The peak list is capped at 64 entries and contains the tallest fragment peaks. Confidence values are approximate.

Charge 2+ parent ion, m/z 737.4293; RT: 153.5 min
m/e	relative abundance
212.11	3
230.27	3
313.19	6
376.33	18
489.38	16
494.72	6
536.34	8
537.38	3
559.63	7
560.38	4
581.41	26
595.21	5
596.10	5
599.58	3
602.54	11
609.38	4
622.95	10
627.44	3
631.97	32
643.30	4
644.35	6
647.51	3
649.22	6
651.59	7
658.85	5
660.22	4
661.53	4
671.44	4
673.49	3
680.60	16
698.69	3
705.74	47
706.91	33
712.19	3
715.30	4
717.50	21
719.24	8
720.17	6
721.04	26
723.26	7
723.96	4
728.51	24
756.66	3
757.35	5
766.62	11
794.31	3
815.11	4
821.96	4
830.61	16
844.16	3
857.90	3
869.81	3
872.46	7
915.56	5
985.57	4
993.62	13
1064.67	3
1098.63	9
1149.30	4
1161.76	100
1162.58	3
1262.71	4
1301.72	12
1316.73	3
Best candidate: NPTPAYLDLLK[TMT6plex] (confident, 99%)
Monoisotopic mass: 1472.8442 Da
Share of listed intensity explained: 55%
Cleavages seen: 10 of 10
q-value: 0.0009
From protein: Zinc finger protein 217 (ZNF217, O75362)
Protein's organism: Homo sapiens
Observed mass: 1472.844 Da
Residues the ladder does not order: none
Peak identities:
ion	m/z
y(1)	376.33
y(2)	489.38
y(3)	602.54
y(4)	717.50
y(5)	830.61
y(6)	993.62
y(7)	1064.67
y(8)	1161.76
y(8)++	581.41
y(9)	1262.71
y(9)++	631.97
y(10)++	680.60
b(2)	212.11
b(3)	313.19
b(6)	644.35
b(7)	757.35
b(8)	872.46
b(9)	985.57
b(10)	1098.63
y(9)-H2O++	622.95
parent-H2O++	728.51
y(8) isotope	1162.58

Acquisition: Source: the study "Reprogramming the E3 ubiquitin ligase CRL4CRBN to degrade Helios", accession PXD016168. Source organism: Homo sapiens. Conditions of this sample: run type: fraction series; strain: Jurkat; material: cells; health: T-cell acute lymphoblastic leukemia cell line; time: 4 hours; tmt channels: vehicle (DMSO) x3, ALV1 1 µM, ALV2 1 µM; fraction: 24. Protease: trypsin. Tandem mass spectra were obtained on Orbitrap Fusion Lumos by means of CID fragmentation. Fragments were measured at unit resolution, so match them within 0.5 m/z.